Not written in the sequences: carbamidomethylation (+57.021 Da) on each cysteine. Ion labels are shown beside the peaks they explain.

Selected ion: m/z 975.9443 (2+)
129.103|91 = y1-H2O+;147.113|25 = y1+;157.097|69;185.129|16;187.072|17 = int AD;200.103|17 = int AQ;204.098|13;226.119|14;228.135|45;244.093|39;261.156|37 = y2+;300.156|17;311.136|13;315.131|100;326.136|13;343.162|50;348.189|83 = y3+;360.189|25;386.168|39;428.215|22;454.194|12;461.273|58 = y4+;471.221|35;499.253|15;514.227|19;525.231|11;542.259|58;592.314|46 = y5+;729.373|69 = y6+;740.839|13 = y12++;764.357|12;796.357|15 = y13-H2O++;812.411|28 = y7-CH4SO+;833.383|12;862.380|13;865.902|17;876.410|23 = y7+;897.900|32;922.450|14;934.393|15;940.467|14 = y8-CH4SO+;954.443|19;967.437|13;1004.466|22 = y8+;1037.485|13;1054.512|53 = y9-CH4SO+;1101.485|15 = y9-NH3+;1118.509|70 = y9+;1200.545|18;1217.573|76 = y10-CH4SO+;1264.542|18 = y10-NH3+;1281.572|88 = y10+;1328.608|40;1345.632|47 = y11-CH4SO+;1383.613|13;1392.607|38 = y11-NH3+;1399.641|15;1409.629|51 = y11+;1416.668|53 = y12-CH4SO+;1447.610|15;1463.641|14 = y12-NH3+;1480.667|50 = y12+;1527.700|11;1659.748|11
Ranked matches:
  [+42.0106]-IADQ[+0.9840]AQYNQM[+15.9949]HMLSNK, probability 45%
  [+42.0106]-IADQAQYNQM[+15.9949]HMLSNK via the M+1 peak, probability 40%
Precursor neutral mass: 1949.874 Da

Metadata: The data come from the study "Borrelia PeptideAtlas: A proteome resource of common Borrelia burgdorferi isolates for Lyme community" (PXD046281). organism=Borreliella burgdorferi. Experimental condition: run type: fraction series; strain: B31-5A4; extract: total proteome, high pH reversed-phase fractionation; fraction: fraction 14.